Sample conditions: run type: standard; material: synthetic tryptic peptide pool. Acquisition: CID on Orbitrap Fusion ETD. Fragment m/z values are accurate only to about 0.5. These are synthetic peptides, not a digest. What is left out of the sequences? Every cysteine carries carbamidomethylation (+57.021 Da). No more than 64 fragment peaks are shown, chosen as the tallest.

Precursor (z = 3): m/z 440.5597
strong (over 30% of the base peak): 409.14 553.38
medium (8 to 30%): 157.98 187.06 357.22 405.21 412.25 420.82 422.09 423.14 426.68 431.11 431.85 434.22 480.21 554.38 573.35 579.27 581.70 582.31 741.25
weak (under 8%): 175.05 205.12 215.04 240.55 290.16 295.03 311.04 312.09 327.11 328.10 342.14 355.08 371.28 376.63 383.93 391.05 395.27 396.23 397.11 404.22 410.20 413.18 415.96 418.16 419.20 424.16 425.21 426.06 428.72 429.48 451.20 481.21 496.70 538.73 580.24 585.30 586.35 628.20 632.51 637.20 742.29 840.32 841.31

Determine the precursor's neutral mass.
The value is 1318.657 Da, the product of (m/z − 1.00728) and 3.

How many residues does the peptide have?
10 residues long.

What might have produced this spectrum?
[+26.0157]-WDNWIVAPHR [0.85]; or another sequence or form [0.15]

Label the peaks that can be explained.
y(1)-NH3 = 157.98 | y(1) = 175.05 | y(5)++ = 290.16 | y(3) = 409.14 | y(3) isotope = 410.20 | b(6)++ = 420.82 | y(4) = 480.21 | y(4) isotope = 481.21 | y(8)++ = 496.70 | b(9)++ = 573.35 | y(5) = 579.27 | y(5) isotope = 580.24 | b(4) = 628.20 | b(5) = 741.25 | b(5) isotope = 742.29 | b(6) = 840.32 | b(6) isotope = 841.31